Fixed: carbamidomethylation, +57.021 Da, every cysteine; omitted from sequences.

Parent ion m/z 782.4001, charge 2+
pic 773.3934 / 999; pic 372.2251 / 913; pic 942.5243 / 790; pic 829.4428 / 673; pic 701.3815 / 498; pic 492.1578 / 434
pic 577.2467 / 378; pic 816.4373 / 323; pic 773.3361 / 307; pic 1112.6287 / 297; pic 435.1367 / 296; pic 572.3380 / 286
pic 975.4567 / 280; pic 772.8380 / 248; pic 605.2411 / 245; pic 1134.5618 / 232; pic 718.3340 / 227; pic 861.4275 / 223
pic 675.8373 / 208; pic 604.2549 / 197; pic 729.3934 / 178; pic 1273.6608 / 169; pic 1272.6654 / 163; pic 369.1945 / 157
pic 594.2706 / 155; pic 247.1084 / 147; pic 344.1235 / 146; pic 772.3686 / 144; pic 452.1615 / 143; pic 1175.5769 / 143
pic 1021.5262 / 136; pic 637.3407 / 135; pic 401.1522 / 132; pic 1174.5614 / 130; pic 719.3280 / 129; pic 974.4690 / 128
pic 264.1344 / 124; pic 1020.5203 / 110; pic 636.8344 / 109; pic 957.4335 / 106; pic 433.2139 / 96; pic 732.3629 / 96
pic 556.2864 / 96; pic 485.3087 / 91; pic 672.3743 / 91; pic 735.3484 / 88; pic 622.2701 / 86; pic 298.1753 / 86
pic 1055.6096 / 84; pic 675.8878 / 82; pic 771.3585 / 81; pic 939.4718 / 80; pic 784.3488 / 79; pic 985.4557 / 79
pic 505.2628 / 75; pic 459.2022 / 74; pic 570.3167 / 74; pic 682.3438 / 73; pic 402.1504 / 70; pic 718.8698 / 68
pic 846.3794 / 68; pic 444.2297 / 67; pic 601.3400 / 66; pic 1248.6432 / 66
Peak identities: y4 at 372.23, y5 +L at 485.31, y6 +S at 572.34, y7 +E at 701.38, y8 +Q at 829.44, y9 +L at 942.52, y10 +I at 1055.61, y11 +G at 1112.63, y12 +C at 1272.67, y12^2 at 636.83, b3 +QYC at 452.16, b5 +GI at 622.27, b6 +L at 735.35, b3-NH3 at 435.14, b4-NH3 at 492.16, b5-H2O at 604.25, b5-NH3 at 605.24, b7-NH3 at 846.38, b10-H2O at 1174.56, a2 at 264.13, a5 at 594.27, prec-H2O^2 at 773.39, internal SLP at 298.18, internal CGIL at 444.23, y12^2 isotope at 637.34, y12 isotope at 1273.66
Sequence: QYCGILQESLPGAK
Estimated confidence: secure
Other contenders: -
Modifications: only the fixed ones
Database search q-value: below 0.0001
Precursor neutral mass: 1562.786 Da
Order not shown by the fragments: Q1-Y2, P11-K14

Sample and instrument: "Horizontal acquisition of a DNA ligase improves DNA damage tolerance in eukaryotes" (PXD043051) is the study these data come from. The sample originates from Adineta vaga. The sample: material: whole animal soluble protein extract. Protease for the digest: trypsin. Instrument of acquisition: timsTOF Pro.